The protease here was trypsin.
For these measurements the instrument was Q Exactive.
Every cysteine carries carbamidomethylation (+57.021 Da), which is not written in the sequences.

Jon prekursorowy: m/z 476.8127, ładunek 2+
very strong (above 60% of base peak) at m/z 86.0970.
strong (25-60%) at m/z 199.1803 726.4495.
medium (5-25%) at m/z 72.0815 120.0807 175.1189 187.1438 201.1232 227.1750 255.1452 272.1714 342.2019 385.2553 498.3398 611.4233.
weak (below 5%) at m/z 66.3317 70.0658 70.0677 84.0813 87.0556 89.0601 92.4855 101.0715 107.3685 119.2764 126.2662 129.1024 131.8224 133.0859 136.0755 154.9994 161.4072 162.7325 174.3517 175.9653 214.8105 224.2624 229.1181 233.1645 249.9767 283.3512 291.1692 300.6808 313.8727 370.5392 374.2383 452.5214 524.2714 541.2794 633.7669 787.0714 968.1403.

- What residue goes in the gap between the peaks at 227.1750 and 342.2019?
  Gap: 115.0269 | Match: aspartate (D) | Residue mass: 115.0269

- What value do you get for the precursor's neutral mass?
  Mass (neutral) 951.611 Da, computed as (m/z − 1.00728) × 2.

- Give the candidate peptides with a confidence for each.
  LIDLIIPR, confident, 98%

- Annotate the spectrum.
  P immonium = 70.0658 | L/I immonium = 86.0970 | y1 = 175.1189 | a2 = 199.1803 | internal ID-CO = 201.1232 | b2 = 227.1750 | internal ID = 229.1181 | y2-NH3 = 255.1452 | y2 = 272.1714 | b3 = 342.2019 | y3 = 385.2553 | y4 = 498.3398 | y5 = 611.4233 | y6 = 726.4495

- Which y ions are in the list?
  y1, y2, y3, y4, y5 and y6.

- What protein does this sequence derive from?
  Delta-1-pyrroline-5-carboxylate synthase (LOC127350395, A0A8C4I922), residues 532 to 539; it is shared, with other genes numbering 3.

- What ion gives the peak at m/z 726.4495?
  The identity of the m/z 726.4495 peak is y6: the last 6 residues (DLIIPR), charge 1+.

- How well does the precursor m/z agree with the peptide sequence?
  The error is -0.9 ppm, given a calculated m/z of 476.8131.